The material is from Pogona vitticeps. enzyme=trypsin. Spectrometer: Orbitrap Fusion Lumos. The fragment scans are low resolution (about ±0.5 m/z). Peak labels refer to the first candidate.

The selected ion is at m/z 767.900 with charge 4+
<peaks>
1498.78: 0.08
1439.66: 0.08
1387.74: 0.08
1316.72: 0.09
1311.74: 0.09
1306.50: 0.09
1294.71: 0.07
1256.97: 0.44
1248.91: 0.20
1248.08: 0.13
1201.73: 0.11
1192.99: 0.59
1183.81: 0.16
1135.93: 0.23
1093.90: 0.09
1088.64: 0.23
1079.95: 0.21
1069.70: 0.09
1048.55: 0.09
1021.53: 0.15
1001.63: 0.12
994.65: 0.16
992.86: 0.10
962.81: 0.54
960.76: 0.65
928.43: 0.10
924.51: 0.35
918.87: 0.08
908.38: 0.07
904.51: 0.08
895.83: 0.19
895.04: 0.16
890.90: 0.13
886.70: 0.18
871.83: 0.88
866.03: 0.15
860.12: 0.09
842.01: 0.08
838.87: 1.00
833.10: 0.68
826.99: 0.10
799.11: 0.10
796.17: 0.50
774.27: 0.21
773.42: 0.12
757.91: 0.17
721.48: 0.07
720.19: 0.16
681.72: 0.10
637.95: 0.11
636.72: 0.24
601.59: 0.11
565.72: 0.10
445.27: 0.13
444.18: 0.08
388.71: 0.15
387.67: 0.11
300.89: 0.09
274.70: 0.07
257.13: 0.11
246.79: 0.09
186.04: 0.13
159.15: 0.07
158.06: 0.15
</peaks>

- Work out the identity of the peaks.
  - 636.72: y5
- 773.42: y6
- 886.70: y7
- 444.18: y7^2
- 1001.63: y8
- 1088.64: y9
- 1201.73: y10
- 601.59: y10^2
- 1316.72: y11
- 1387.74: y12
- 908.38: y16^2
- 1021.53: y18^2
- 681.72: y18^3
- 720.19: y19^3
- 1135.93: y20^2
- 1192.99: y21^2
- 1256.97: y22^2
- 1306.50: y23^2
- 895.04: y24^3
- 1183.81: y10-H2O or y21-H2O^2

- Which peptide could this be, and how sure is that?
  ALDSAVQNLDNIRGTLADLSDLHAYNLR, probability 99%

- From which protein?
  Hemoglobin subunit alpha-D-like (LOC140702511, A0ABM5EZL1), residues 66 to 93.

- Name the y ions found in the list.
  y5, y6, y7, y8, y9, y10, y11, y12, y16, y18, y19, y20, y21, y22, y23 and y24.

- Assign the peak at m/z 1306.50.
  The signal at m/z 1306.50 is annotated y23^2: the last 23 residues (VQNLDNIRGTLADLSDLHAYNLR), charge 2+.